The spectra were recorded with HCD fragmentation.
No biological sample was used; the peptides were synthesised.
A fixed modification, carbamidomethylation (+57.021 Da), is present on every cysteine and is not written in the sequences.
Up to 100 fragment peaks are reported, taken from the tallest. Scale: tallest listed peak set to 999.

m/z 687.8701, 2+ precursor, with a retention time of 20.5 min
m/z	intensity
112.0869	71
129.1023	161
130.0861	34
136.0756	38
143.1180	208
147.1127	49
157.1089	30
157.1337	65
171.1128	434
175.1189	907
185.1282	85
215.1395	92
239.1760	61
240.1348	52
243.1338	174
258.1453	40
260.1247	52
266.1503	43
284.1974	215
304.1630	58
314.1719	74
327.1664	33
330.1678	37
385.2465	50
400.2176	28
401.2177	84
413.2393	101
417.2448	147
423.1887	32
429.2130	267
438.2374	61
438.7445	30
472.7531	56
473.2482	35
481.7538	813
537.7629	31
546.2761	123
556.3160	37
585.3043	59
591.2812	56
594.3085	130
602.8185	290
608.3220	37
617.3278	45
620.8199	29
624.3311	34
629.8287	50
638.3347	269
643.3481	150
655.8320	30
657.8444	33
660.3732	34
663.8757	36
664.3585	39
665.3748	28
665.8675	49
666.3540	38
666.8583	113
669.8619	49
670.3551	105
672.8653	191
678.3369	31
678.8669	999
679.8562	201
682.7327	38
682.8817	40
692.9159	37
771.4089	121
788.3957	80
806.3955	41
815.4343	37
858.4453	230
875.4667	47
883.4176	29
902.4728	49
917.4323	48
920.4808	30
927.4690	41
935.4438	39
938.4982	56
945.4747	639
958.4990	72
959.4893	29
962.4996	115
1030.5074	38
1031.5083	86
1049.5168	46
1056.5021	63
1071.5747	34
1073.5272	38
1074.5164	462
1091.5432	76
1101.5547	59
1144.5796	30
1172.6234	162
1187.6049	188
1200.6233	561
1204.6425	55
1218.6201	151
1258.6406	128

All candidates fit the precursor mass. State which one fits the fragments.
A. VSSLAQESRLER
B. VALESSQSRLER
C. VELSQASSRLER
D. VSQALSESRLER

B - VALESSQSRLER. Compare the matched b and y ions: 8 for A, 18 for B, 8 for C and 8 for D.

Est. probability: 0.99
Fragment matches: imm R-NH3 (112.0869), a2 (143.1180), y1-H2O (157.1089), int(AL-CO) (157.1337), b2 (171.1128), y1 (175.1189), int(AL) (185.1282), int(LE-CO) (215.1395), int(LE) (243.1338), b3 (284.1974), y2 (304.1630), int(ALE) (314.1719), int(LES) (330.1678), a4 (385.2465), y3-NH3 (400.2176), b4 (413.2393), y3 (417.2448), y7++ (438.2374), y8-H2O++ (472.7531), y8++ (481.7538), y9-NH3++ (537.7629), y9++ (546.2761), y4-NH3 (556.3160), y10-NH3++ (594.3085), y10++ (602.8185), y11-NH3++ (629.8287), y11++ (638.3347), y5-NH3 (643.3481), y5 (660.3732), precursor-H2O++ (678.8669), y6-NH3 (771.4089), y7-NH3 (858.4453), y7 (875.4667), y8-NH3 (945.4747), b9 (958.4990), y8 (962.4996), b10 (1071.5747), y9-H2O (1073.5272), y9-NH3 (1074.5164), y9 (1091.5432), a11 (1172.6234), y10-NH3 (1187.6049), b11 (1200.6233), y11-NH3 (1258.6406)